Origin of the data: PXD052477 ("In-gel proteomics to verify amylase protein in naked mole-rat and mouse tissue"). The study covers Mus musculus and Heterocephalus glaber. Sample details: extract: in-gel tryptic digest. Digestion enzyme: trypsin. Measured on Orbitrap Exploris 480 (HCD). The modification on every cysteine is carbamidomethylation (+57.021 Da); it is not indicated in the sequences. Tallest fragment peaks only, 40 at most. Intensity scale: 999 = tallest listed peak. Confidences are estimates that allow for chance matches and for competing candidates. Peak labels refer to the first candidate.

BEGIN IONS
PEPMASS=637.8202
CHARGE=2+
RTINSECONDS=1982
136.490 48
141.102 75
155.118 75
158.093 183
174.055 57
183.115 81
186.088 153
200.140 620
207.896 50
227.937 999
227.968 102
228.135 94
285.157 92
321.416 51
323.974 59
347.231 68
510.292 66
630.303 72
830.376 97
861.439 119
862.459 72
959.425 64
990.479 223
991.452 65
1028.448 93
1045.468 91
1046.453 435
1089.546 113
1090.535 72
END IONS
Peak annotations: 158.093 -> a2; 186.088 -> b2; 285.157 -> b3; 347.231 -> y3; 510.292 -> y4; 861.439 -> y7; 990.479 -> y8; 1089.546 -> y9
Proposed sequence: NAVESYTYSIK
Confidence in the match: firm, 99%
Other contenders: none found
Formula: C57H87N13O20
Theoretical neutral mass: 1273.6190 Da
Precursor mass error: +5.3 ppm
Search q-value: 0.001
Residues whose order the peaks leave open: N1-A2, S5-T7, S9-K11